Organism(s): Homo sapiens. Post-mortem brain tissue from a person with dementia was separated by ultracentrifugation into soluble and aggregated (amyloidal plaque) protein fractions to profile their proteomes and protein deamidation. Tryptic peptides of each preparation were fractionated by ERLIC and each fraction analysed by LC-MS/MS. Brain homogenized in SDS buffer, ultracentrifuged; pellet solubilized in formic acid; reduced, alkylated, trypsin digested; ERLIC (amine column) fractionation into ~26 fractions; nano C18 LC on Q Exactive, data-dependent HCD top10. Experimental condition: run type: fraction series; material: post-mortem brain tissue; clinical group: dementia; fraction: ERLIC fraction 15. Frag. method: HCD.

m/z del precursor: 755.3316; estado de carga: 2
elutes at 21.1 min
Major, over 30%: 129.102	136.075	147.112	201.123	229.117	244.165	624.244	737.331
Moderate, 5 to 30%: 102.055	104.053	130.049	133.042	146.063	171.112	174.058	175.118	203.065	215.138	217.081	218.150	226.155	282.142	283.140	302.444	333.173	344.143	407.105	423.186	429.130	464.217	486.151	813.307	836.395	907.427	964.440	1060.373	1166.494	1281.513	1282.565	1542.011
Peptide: VEDSDGAVLC(+57.02)MDAK [confident, 99%]
Mods: carbamidomethylation on C10
Intensity explained: 67%
Backbone bonds with an ion: 11 of 13
Source protein: Succinate--CoA ligase [ADP-forming] subunit beta, mitochondrial (SUCLA2, Q9P2R7)
Organism: Homo sapiens
Precursor neutral mass: 1508.649 Da
Order not shown by the fragments: V1-E2, S4-D5
Labelled peaks:
immonium E 102.055
immonium M 104.053
y1-H2O 129.102
immonium C(cam) 133.042
y1 147.112
internal-AV 171.112
a2 201.123
internal-DS 203.065
y2 218.150
b2 229.117
y3 333.173
b3 344.143
internal-C(+57.02)MD 407.105
y4 464.217
y5 624.244
y6 737.331
y7 836.395
y8 907.427
y9 964.440
y11 1166.494
y12 1281.513